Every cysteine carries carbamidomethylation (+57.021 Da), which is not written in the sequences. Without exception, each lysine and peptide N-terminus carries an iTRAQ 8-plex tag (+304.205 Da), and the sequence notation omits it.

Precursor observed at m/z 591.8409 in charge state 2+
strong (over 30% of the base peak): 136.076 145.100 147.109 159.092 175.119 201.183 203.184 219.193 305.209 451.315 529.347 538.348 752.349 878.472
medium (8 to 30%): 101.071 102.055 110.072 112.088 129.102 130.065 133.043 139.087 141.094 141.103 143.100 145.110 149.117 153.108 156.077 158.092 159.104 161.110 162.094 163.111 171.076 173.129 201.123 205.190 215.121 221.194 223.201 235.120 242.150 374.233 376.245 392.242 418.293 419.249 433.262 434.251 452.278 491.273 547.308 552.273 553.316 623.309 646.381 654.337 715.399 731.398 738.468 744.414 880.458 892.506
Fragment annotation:
101.07 imm Q
112.09 imm R-NH3
158.09 y1-NH3
175.12 y1
305.21 whole tag
452.28 b1
529.35 y4
654.34 b3
731.40 y6
878.47 b5-NH3
Plausible peptides:
- FSDIQIR, probability 60%
- other, probability 40%
Precursor neutral mass: 1181.667 Da

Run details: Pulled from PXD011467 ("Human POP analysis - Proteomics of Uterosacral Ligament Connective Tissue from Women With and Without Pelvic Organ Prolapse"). The sample is from Homo sapiens. Recorded for this sample: material: uterosacral ligament connective tissue. The peptides result from digestion with trypsin. The instrument in this experiment was Q Exactive.